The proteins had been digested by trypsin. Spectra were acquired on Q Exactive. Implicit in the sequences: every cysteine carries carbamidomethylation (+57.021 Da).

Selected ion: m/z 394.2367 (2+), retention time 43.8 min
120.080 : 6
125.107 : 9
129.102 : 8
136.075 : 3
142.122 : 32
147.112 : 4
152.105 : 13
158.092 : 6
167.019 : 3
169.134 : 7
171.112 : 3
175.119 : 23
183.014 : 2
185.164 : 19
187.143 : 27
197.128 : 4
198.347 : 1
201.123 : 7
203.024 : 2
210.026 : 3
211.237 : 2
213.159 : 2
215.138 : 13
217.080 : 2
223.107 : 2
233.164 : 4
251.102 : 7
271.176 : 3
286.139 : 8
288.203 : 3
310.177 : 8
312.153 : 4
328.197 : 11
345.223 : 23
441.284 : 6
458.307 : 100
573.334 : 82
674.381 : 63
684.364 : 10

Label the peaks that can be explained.
y4 458.307 | y5 573.334 | y6 674.381 | a2 187.143 | y3 345.223 | y1 175.119 | b2 215.138 | y3-NH3 328.197 | int. DIG 286.139 | y4-NH3 441.284 | y1-NH3 158.092 | b2-H2O 197.128 | b3-H2O 312.153 | y2 288.203 | int. IG 171.112 | y2-NH3 271.176 | int. TD 217.080

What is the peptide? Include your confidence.
LTDIGIR
Confidence: confident

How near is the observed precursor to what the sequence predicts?
That is an error of -1.4 ppm, since the calculated m/z is 394.2373.

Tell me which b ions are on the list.
b2.

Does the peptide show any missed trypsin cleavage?
No.